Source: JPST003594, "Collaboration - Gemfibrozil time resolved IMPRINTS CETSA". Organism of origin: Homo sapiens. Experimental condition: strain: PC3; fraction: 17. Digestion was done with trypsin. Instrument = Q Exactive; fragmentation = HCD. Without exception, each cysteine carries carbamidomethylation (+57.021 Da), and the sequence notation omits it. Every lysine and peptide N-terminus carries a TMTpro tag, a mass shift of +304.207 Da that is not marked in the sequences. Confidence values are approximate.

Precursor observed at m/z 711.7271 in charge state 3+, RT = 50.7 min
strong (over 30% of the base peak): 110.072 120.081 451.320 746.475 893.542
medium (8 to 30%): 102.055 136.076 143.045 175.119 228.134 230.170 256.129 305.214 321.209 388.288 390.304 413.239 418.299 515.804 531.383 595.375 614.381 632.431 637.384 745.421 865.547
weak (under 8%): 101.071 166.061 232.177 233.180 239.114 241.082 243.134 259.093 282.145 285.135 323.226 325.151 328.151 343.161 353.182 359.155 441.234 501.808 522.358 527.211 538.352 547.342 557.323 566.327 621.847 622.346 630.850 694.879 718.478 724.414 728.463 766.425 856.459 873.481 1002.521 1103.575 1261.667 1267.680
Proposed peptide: LITNFHTEQMYK
Estimated confidence: 99%
Alternative assignments: none close
Modifications: only the fixed ones
Chemical formula: C85[13C]14H155N19[15N]4O26S
Cleavages seen: 11 of 11
Source protein: Actin-related protein 2/3 complex subunit 4 (ARPC4, P59998)
Residues: 117-128
Protein's organism: Homo sapiens
Precursor neutral mass: 2132.159 Da
Order taken from the database: none
Fragment matches: 451.320 y1 +K | 614.381 y2 +Y | 745.421 y3 +M | 873.481 y4 +Q | 1002.521 y5 +E | 1103.575 y6 +T | 418.299 b1 +L | 531.383 b2 +I | 632.431 b3 +T | 746.475 b4 +N | 893.542 b5 +F | 515.804 b6^2+ +H | 566.327 b7^2+ +T | 630.850 b8^2+ +E | 694.879 b9^2+ +Q | 856.459 y4-17 | 728.463 b4-18 | 557.323 b7-18^2+ | 621.847 b8-18^2+ | 390.304 a1 | 718.478 a4 | 865.547 a5 | 239.114 int HT | 285.135 int FH | 359.155 int TEQ | 101.071 Imm-Q | 102.055 Imm-E | 110.072 Imm-H | 120.081 Imm-F | 136.076 Imm-Y | 305.214 whole tag | 622.346 b8-18^2+ M+1